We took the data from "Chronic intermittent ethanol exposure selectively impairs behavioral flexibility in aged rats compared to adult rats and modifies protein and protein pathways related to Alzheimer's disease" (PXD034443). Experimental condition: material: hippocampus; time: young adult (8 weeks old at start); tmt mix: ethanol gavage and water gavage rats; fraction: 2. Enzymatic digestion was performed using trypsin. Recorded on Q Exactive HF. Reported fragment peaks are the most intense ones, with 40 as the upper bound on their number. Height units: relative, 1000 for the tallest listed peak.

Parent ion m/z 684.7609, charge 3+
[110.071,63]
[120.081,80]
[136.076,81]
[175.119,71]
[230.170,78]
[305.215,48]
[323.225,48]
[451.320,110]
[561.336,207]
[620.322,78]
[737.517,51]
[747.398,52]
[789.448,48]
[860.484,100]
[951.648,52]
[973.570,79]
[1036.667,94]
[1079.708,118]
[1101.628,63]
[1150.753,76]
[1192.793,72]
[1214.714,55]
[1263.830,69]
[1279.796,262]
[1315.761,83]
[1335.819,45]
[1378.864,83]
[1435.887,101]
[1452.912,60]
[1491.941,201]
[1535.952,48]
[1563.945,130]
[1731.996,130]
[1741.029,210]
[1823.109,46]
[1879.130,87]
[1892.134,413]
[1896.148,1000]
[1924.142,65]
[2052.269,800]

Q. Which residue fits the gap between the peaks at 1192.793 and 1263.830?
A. The difference is 71.037, which corresponds to alanine (A), residue mass 71.037.

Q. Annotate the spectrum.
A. 175.119: y1 +R, 561.336: y5, 789.448: y7 +LD, 860.484: y8 +A, 973.570: y9 +L, 1101.628: y10 +Q, 1214.714: y11 +L, 1315.761: y12 +T, 737.517: b1 +[+304.2071]-K[+304.2071], 951.648: b3 +TL, 1079.708: b4 +Q, 1192.793: b5 +L, 1263.830: b6 +A, 1491.941: b8 +LD, 2052.269: prec, 305.215: whole tag

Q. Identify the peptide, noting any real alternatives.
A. [+304.2071]-K[+304.2071]TLQLALDLVSSR - secure, 99%

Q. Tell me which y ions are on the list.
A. y1, y5, y7, y8, y9, y10, y11 and y12.

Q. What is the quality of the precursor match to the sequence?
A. Expected m/z 684.7606; deviation +0.4 ppm.

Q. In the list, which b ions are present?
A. b1, b3, b4, b5, b6 and b8.